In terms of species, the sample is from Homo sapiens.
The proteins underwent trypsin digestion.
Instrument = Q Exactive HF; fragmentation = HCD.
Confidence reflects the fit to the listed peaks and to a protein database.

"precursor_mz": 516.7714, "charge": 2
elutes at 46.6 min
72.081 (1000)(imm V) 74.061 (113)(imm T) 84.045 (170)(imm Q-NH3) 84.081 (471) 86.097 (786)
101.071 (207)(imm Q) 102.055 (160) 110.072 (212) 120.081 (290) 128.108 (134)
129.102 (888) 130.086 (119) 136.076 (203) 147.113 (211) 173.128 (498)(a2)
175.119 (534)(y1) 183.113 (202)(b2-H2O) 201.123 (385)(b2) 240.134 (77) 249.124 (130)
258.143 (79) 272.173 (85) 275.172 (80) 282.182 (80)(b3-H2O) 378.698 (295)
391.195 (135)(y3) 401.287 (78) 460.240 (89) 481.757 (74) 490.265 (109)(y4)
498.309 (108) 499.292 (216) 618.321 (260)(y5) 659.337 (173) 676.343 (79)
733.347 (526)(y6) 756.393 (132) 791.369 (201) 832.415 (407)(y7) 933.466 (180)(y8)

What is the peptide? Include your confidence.
- VTVDQVTDR: very strong, 99%